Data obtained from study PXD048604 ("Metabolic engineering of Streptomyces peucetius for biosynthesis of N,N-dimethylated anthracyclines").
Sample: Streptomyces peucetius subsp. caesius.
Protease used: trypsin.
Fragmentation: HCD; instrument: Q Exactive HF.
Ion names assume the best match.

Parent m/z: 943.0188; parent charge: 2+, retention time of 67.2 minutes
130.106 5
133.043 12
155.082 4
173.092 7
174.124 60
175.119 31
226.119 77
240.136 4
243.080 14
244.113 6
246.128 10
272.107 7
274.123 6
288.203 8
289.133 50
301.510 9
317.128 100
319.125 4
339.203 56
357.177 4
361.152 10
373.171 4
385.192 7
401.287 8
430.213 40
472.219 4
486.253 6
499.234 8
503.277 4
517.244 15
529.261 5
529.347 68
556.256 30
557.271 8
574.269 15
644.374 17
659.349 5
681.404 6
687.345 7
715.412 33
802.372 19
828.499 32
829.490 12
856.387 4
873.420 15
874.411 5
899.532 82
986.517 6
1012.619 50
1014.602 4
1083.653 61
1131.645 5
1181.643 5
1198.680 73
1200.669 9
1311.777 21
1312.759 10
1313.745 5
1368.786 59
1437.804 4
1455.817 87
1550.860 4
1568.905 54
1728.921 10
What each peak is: 175.12 [y1 +R]; 288.20 [y2 +I]; 401.29 [y3 +L]; 529.35 [y4 +Q]; 644.37 [y5 +D]; 715.41 [y6 +A]; 828.50 [y7 +L]; 899.53 [y8 +A]; 1012.62 [y9 +I]; 1083.65 [y10 +A]; 1198.68 [y11 +D]; 1311.78 [y12 +L]; 1368.79 [y13 +G]; 1455.82 [y14 +S]; 1568.91 [y15 +L]; 1728.92 [y16 +C[Carbamidomethyl]]; 317.13 [b2 +[Carbamidomethyl]-VC[Carbamidomethyl]]; 430.21 [b3 +L]; 517.24 [b4 +S]; 574.27 [b5 +G]; 687.35 [b6 +L]; 802.37 [b7 +D]; 873.42 [b8 +A]; 1181.64 [y11-NH3]; 1437.80 [y14-H2O]; 499.23 [b4-H2O]; 556.26 [b5-H2O]; 289.13 [a2]; 246.13 [int C[Carbamidomethyl]L-CO]; 274.12 [int C[Carbamidomethyl]L]; 357.18 [int DQL]; 361.15 [int C[Carbamidomethyl]LS]; 373.17 [int SGLD]; 133.04 [imm(C(cam))]
Suggested sequence: [Carbamidomethyl]-VC[Carbamidomethyl]LSGLDAIALADQLIR
Certainty: very likely
Molecular formula: C81H141N23O26S; Matched intensity: 74%; Protein: Probable acetyl-CoA acetyltransferase (OGH68_25190, A0ABY6IBR1); Taxon: Streptomyces peucetius